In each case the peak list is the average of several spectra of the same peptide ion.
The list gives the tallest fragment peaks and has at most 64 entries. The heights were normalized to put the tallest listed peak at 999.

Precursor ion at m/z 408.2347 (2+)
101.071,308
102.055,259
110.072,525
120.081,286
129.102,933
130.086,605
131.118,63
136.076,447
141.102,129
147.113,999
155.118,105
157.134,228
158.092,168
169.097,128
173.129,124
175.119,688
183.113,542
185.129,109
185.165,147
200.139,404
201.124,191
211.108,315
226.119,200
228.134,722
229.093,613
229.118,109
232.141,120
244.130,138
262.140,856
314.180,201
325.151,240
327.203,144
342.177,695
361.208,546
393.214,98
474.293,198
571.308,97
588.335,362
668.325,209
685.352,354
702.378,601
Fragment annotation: {"147.113": "y1", "262.140": "y2", "361.208": "y3", "474.293": "y4", "588.335": "y5", "702.378": "y6", "228.134": "b2", "342.177": "b3", "129.102": "y1-H2O", "130.086": "y1-NH3", "244.130": "y2-H2O", "571.308": "y5-NH3", "685.352": "y6-NH3", "211.108": "b2-NH3", "325.151": "b3-NH3", "200.139": "a2", "314.180": "a3", "229.093": "int NN", "327.203": "int NLV"}
Best hit: LNNLVDK (very high)
Modified residues: none; Molecular formula: C35H62N10O12; Calculated mass: 814.4549 Da; Share of listed intensity explained: 64%; Protein: Polyphosphate kinase (ppk, P0A7B1); Location: 537-543; Taxon: Escherichia coli; Order not shown by the fragments: none

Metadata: In terms of species, the sample is from Escherichia coli. Frag. method: HCD.